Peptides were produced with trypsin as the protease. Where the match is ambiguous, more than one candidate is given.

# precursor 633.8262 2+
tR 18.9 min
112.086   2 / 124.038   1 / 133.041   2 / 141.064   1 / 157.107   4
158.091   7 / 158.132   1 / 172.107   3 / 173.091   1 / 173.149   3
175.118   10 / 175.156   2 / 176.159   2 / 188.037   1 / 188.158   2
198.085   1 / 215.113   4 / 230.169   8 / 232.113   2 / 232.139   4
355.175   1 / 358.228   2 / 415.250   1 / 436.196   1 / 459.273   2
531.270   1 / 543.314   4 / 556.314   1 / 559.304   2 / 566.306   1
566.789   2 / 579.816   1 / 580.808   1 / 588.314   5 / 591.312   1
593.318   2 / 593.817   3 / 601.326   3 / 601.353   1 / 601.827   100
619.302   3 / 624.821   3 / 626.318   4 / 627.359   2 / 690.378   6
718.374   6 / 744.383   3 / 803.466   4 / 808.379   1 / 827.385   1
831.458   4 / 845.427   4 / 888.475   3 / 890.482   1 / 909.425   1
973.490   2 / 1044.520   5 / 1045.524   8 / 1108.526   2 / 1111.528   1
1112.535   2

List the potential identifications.
(+229.16)-QTC(+57.02)VLGM(+15.99)GR (0.99)

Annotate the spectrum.
ion	m/z
y(1)+	175.12
y(2)+	232.14
y(4)+	436.20
y(7)+	808.38
y(8)+	909.43
b(1)+	358.23
b(2)+	459.27
b(3)+	619.30
b(4)+	718.37
b(5)+	831.46
b(6)+	888.48
y(1)-H2O+	157.11
y(1)-NH3+	158.09
y(2)-NH3+	215.11
y(7)-CH4SO+	744.38
y(8)-CH4SO+	845.43
a(3)+	591.31
a(4)+	690.38
a(5)+	803.47
precursor-CH4SO++	601.83
precursor-H2O++	624.82
R-NH3 immonium	112.09
C(cam) immonium	133.04
intact tag	230.17

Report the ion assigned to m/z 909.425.
The peak at m/z 909.425 comes from y(8)+, that is, the last 8 residues (TCVLGMGR), charge 1+.

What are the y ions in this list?
y1, y2, y4, y7 and y8.